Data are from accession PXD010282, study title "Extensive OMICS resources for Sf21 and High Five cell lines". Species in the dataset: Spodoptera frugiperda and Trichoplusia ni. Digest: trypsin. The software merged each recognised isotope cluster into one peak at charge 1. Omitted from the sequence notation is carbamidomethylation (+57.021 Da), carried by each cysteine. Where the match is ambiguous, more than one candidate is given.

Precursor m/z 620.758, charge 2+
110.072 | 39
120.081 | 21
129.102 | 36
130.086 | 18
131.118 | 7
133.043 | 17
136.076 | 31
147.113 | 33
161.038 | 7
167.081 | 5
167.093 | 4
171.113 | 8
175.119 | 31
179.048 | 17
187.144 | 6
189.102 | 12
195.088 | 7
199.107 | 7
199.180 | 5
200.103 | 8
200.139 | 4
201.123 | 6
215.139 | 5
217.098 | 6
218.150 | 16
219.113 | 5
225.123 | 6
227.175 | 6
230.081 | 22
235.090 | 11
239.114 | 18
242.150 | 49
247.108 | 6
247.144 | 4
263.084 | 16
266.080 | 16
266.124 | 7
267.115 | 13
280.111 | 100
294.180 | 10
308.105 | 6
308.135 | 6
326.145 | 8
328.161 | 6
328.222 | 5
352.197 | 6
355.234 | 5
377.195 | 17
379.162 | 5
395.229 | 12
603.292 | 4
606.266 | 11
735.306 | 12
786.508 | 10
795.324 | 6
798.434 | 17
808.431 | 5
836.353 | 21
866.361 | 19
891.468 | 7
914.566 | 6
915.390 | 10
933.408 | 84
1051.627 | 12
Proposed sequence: CFPTENDAMR
Assignment confidence: confident
Explained intensity: 35%; Bond coverage: 6 of 9; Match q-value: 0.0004; Order not shown by the fragments: C1-F2, N6-D7, A8-M9
Annotation:
immonium F: 120.081
a1: 133.043
y1: 175.119
a2: 280.111
b2: 308.105
y3: 377.195
y5: 606.266
y6: 735.306
y7: 836.353
y8-H2O: 915.390
y8: 933.408